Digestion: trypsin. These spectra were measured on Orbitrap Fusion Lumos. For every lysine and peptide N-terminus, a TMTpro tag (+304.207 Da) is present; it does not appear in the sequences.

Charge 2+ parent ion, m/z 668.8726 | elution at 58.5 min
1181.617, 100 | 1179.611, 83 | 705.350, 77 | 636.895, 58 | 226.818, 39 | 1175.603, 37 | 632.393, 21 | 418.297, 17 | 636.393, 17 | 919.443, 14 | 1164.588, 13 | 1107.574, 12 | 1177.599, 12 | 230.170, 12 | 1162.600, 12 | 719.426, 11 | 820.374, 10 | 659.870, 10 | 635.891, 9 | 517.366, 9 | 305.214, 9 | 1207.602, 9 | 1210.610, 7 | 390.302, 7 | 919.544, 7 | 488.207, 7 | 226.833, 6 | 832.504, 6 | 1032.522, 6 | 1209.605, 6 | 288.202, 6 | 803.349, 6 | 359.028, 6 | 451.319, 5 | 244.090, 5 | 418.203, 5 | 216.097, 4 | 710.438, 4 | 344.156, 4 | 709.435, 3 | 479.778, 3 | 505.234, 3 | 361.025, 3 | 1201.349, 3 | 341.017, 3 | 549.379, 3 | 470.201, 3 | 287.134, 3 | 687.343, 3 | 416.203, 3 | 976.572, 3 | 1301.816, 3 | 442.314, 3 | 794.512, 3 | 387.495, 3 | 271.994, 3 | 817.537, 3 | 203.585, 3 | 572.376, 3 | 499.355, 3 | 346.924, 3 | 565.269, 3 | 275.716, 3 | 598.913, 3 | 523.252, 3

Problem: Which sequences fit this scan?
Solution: LVDSLSGGER
P(correct): 0.99
Lower-ranked matches: none

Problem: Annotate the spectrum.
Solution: {"internal-GGE": 244.090, "y2-NH3": 287.134, "intact tag": 305.214, "y3-NH3": 344.156, "a1": 390.302, "y4": 418.203, "b1": 418.297, "y5-NH3": 488.207, "b2-H2O": 499.355, "y5": 505.234, "b2": 517.366, "b3": 632.393, "p-H2O++": 659.870, "y7-H2O": 687.343, "y7": 705.350, "b4": 719.426, "y8-NH3": 803.349, "y8": 820.374, "b5": 832.504, "y9": 919.443, "b6": 919.544, "b7": 976.572}

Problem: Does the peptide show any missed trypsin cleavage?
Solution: No, none.